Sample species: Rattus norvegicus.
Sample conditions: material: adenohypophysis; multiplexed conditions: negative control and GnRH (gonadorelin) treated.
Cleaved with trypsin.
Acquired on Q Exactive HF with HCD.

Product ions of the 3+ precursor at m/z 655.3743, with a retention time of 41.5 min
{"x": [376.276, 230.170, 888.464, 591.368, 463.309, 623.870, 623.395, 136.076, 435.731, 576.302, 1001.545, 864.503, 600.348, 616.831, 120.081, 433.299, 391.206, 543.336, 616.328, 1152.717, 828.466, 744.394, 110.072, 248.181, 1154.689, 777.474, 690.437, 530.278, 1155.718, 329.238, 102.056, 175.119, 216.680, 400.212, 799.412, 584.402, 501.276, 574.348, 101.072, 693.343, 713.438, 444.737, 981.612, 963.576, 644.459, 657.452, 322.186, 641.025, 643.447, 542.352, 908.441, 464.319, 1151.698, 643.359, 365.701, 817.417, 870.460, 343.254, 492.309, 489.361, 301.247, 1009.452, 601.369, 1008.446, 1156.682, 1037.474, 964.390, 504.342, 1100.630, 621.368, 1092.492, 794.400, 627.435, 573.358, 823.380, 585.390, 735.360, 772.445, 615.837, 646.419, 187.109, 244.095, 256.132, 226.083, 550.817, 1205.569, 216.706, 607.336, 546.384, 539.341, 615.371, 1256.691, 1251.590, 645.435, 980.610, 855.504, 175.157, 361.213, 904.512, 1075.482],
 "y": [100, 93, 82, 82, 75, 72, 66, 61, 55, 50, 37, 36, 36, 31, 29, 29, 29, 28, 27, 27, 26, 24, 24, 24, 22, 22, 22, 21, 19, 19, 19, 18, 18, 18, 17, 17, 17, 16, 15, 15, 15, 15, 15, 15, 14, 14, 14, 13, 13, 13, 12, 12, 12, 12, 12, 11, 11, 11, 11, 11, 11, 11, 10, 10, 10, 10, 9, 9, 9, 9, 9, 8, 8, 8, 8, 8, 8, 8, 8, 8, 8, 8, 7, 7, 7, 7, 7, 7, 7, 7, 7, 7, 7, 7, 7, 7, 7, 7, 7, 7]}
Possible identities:
- [TMT6plex]-DGQISSAIVSSVQSK[TMT6plex] (prob. 99%)
Elemental formula: C78[13C]8H148N20[15N]2O29
Theoretical neutral mass: 1963.0992 Da
Share of listed intensity explained: 35%
Bond coverage: 11 of 14
Protein: Splicing factor, suppressor of white-apricot homolog (Sfswap, D3ZTQ1)
Position in protein: 907-921
Protein's organism: Rattus norvegicus
Fragment matches: 101.07 [imm(Q)]; 230.17 [cleaved tag]; 376.28 [y1]; 463.31 [y2]; 530.28 [b3]; 573.36 [y3-18]; 574.35 [y9^2+]; 591.37 [y3]; 615.37 [a4]; 643.36 [b4]; 690.44 [y4]; 777.47 [y5]; 799.41 [b6-18]; 817.42 [b6]; 864.50 [y6]; 870.46 [b7-18]; 888.46 [b7]; 963.58 [y7]; 1001.55 [b8]; 1100.63 [b9]; 1256.69 [b11-18]